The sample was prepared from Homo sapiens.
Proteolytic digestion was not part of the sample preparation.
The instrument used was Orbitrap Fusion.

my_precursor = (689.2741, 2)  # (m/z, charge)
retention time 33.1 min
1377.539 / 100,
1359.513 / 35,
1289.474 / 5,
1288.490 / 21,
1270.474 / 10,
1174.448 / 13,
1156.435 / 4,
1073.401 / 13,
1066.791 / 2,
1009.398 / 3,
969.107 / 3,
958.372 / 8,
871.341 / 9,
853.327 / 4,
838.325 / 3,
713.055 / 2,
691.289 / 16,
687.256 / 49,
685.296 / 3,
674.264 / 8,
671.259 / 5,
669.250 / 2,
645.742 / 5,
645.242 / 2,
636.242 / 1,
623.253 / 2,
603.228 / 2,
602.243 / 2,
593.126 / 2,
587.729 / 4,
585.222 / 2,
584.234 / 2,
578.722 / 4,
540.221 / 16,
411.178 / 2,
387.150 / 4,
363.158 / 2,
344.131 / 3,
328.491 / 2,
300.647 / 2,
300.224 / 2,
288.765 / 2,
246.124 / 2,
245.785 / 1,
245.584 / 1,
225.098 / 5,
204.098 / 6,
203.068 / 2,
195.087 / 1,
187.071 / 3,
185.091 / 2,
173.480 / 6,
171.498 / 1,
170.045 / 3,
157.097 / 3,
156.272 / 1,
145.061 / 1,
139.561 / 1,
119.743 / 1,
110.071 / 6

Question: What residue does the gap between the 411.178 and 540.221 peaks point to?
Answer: The difference is 129.043, which corresponds to glutamate (E), residue mass 129.043.

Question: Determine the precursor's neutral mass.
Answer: A neutral mass of 1376.534 Da follows from (m/z − 1.00728) × 2.

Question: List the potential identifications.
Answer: HSWEM(ox)PSSDTNA 0.99

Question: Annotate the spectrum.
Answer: y2 (204.098), y7 (691.289), y8 (838.325), b2 (225.098), b3 (411.178), b4 (540.221), b5 (687.256), b7 (871.341), b8 (958.372), b9 (1073.401), b10 (1174.448), b10^2+ (587.729), b11 (1288.490), y2-NH3 (187.071), y7-NH3 (674.264), b5-CH4SO (623.253), b5-H2O (669.250), b7-H2O (853.327), b9-CH4SO (1009.398), b10-H2O (1156.435), b10-H2O^2+ (578.722), b11-H2O (1270.474), b11-NH3^2+ (636.242), precursor (1377.539), internal PS-CO (157.097), internal PS (185.091), internal SD (203.068), internal PSSD (387.150), internal PSSDTN (602.243), Imm-H (110.071)

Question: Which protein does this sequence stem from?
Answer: A-kinase anchor protein 8-like (AKAP8L, Q9ULX6), residues 67 to 78.

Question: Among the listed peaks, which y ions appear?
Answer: y2, y7 and y8.

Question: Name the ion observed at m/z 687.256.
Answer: The peak at m/z 687.256 is assigned to b5, which represents the first 5 residues (HSWEM), charge 1+.

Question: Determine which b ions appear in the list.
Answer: b2, b3, b4, b5, b7, b8, b9, b10 and b11.